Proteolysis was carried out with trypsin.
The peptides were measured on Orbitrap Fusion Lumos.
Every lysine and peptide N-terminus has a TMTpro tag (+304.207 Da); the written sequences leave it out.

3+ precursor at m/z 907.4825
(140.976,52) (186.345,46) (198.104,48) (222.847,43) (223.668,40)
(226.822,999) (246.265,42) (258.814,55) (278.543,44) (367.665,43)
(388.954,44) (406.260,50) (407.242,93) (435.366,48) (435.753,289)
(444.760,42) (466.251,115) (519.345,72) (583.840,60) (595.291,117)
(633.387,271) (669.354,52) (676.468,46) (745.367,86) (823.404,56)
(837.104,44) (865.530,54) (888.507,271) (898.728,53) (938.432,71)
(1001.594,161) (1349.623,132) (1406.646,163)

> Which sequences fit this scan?
TINPTGIISIGPWQDLDEPHGR - 0.99

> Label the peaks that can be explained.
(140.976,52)[none] (186.345,46)[none] (198.104,48)[none] (222.847,43)[none] (223.668,40)[none]
(226.822,999)[none] (246.265,42)[none] (258.814,55)[none] (278.543,44)[none] (367.665,43)[none]
(388.954,44)[none] (406.260,50)[b1] (407.242,93)[none] (435.366,48)[none] (435.753,289)[none]
(444.760,42)[none] (466.251,115)[y4] (519.345,72)[b2] (583.840,60)[none] (595.291,117)[y5]
(633.387,271)[b3] (669.354,52)[none] (676.468,46)[none] (745.367,86)[none] (823.404,56)[y7]
(837.104,44)[none] (865.530,54)[none] (888.507,271)[b6] (898.728,53)[none] (938.432,71)[y8]
(1001.594,161)[b7] (1349.623,132)[y11] (1406.646,163)[y12]

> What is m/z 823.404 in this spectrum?
The signal at m/z 823.404 is annotated y7: the last 7 residues (LDEPHGR), charge 1+.